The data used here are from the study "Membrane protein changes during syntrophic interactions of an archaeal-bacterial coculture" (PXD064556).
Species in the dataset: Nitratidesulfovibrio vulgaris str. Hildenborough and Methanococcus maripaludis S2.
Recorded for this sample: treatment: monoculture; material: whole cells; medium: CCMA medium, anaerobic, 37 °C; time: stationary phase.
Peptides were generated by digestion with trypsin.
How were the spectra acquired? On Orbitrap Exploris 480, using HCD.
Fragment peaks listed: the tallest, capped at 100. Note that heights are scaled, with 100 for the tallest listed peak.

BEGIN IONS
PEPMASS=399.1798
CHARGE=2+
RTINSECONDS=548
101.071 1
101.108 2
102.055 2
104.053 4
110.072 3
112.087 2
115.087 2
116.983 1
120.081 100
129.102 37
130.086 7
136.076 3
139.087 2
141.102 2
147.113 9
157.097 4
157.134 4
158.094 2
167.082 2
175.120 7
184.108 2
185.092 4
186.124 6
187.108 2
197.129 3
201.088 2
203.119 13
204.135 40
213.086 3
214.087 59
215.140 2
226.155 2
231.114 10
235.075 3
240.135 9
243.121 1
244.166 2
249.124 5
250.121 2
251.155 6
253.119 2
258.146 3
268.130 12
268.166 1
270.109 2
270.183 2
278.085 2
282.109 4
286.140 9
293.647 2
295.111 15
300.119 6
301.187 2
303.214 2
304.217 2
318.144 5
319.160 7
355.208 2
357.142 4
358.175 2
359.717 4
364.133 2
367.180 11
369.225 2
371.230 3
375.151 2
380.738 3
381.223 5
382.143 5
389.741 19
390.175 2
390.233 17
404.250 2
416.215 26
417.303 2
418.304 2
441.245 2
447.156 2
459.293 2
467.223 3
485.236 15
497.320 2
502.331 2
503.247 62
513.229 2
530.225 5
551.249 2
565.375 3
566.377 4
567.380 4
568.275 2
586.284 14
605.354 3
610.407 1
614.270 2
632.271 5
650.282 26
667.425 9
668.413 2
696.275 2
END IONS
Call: FM[Oxidation]SPDGK
Confidence: 99%
Other candidates: -
Modifications: oxidation on M2 | Monoisotopic mass: 796.3425 Da | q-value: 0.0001 | Measured neutral mass: 796.345 Da | Stretches of unproven order: none
Ions assigned:
| m/z | ion |
|---|---|
| 120.081 | imm(F) |
| 503.247 | y5 |
| 204.135 | y2 |
| 129.102 | y1-H2O |
| 650.282 | y6 |
| 416.215 | y4 |
| 485.236 | y5-H2O |
| 295.111 | b2 |
| 586.284 | y6-CH4SO |
| 367.180 | precursor-CH4SO++ |
| 231.114 | b2-CH4SO |
| 147.113 | y1 |
| 319.160 | y3 |
| 130.086 | y1-NH3 |
| 186.124 | y2-H2O |
| 300.119 | internal SPD |
| 632.271 | y6-H2O |
| 382.143 | b3 |
| 530.225 | b5-CH4SO |
| 318.144 | b3-CH4SO |
| 104.053 | imm(M) |
| 282.109 | internal SPD-H2O |
| 157.097 | internal SP-CO |
| 357.142 | internal SPDG |
| 185.092 | internal SP |
| 213.086 | internal PD |
| 235.075 | internal M[Oxidation]S |
| 447.156 | internal M[Oxidation]SPD |
| 187.108 | y2-NH3 |
| 101.108 | imm(K) |
| 390.175 | precursor-H2O++ |
| 364.133 | b3-H2O |
| 270.109 | internal PDG |
| 167.082 | internal SP-H2O |
| 243.121 | y5-H2O++ |